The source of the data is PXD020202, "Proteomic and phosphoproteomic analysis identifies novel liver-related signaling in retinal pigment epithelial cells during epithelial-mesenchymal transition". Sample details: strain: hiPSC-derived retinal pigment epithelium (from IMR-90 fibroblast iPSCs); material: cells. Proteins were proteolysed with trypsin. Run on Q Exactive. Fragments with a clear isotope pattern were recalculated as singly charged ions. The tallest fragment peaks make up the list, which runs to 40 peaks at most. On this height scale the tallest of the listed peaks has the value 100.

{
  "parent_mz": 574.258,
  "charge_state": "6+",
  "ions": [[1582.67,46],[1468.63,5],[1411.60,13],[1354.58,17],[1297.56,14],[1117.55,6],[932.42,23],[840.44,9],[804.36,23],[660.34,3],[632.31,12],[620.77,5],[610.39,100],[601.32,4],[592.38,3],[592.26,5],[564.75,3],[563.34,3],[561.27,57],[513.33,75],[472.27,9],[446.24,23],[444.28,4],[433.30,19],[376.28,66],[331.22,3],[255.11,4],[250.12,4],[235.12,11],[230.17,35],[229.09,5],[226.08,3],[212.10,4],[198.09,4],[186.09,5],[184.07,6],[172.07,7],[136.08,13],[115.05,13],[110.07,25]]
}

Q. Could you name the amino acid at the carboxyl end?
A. That is lysine (K).

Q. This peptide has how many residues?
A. Number of residues: 35.

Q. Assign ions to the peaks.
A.
ion	m/z
imm. H	110.07
GG internal	115.05
imm. Y	136.08
GGG internal	172.07
GGA internal	186.09
GGGG internal	229.09
cleaved tag	230.17
PH internal	235.12
b1	331.22
y1	376.28
b2	446.24
y2	513.33
b3	561.27
b10 2+	592.26
y3-H2O	592.38
y3	610.39
b11 2+	620.77
b4	632.31
b6	804.36
y5	840.44
b7	932.42
y7	1117.55
b12	1297.56
b13	1354.58
b14	1411.60
b15	1468.63
b17	1582.67

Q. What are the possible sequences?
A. (tmt)-TDN(deam)AGDQHGGGGGGGGGAGAAGGGGGGENYDDPHK(tmt) - very high

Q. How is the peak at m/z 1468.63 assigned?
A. That's b15 at m/z 1468.63, in other words the first 15 residues (TDNAGDQHGGGGGGG), charge 1+.

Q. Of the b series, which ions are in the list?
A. b1, b2, b3, b4, b6, b7, b10, b11, b12, b13, b14, b15 and b17.